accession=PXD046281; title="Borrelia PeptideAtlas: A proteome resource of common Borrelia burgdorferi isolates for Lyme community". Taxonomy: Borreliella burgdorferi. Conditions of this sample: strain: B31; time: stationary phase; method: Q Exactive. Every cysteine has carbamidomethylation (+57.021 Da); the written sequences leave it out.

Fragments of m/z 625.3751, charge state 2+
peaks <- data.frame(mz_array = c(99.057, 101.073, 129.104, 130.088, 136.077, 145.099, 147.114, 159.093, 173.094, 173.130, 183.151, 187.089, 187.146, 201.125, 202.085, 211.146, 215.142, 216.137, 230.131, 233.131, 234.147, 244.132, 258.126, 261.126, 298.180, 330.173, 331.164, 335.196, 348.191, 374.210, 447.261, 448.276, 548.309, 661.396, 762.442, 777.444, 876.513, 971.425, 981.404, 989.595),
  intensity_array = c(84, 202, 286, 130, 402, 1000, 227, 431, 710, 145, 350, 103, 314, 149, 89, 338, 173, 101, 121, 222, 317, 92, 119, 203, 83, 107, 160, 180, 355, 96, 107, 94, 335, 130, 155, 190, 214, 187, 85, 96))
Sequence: [+42.0106]-IYKTLKNLSK (very high, 98%)
Monoisotopic mass: 1248.7442 Da
Share of listed intensity explained: 23%
Bonds covered: 5 of 9
Residues the ladder does not order: I1-K3, K6-L8
Fragment ions:
Imm-Y: 136.08
b4: 548.31
y2: 234.15
y1-H2O: 129.10
y1: 147.11
b5: 661.40
y1-NH3: 130.09
b3: 447.26
y2-H2O: 216.14